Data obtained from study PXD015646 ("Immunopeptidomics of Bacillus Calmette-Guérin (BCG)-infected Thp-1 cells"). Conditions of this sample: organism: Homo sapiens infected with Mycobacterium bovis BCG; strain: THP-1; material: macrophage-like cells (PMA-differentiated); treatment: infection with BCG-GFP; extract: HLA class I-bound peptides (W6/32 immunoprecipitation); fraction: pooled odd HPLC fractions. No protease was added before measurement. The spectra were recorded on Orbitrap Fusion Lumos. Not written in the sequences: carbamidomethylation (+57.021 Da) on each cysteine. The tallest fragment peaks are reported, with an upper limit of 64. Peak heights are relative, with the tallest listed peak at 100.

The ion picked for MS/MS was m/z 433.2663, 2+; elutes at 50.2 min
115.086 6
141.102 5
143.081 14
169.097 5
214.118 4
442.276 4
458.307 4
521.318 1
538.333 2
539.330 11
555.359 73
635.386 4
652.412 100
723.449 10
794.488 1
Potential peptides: {"AAAPPGLRL": "secure"}
Modified residues: none; Formula: C39H68N12O10; Backbone bonds with an ion: 5 of 8; Source protein: Cell adhesion molecule 1 (CADM1, Q9BY67); Location: 18-26; Neutral mass: 864.518 Da
Identified fragments: 115.086 a2, 141.102 int AP-CO, 143.081 b2, 169.097 int AP, 214.118 b3, 458.307 y4, 521.318 int PPGLR, 538.333 y5-NH3, 555.359 y5, 635.386 y6-NH3, 652.412 y6, 723.449 y7, 794.488 y8